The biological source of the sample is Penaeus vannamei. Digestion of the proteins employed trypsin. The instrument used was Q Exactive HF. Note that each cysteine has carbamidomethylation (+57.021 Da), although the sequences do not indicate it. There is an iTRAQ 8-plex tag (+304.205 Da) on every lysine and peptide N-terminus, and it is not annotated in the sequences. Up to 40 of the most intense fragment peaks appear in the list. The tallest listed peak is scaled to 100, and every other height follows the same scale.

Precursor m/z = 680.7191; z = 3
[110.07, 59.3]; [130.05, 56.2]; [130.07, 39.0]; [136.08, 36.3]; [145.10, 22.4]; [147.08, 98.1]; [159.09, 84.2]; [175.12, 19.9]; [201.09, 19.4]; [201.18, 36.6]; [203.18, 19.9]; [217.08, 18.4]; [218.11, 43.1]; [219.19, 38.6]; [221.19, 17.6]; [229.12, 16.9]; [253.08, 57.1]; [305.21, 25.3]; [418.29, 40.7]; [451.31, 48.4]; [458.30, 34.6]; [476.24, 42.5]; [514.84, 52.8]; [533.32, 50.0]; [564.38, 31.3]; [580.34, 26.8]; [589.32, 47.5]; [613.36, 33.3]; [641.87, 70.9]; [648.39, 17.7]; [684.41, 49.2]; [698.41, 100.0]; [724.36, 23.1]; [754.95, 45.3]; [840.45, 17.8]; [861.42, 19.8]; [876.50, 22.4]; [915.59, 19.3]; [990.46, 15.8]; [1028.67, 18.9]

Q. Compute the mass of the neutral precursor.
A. With 1.00728 as the proton mass, (m/z − 1.00728) × 3 = 2039.135 Da.

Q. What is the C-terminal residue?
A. Glutamine (Q)

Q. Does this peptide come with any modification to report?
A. Modifications to report: none.

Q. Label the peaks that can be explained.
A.
147.08 → y1 +Q
218.11 → y2 +A
613.36 → b5²⁺
641.87 → b6²⁺ +G
698.41 → b7²⁺ +L
754.95 → b8²⁺ +L
876.50 → b10²⁺ +WG
130.05 → y1-NH3
201.09 → y2-NH3
159.09 → imm W

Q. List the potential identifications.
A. KIEMDGLLWGAAQ (0.99)

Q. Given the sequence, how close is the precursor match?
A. Referenced to the computed m/z of 680.7184, the error is +1.0 ppm.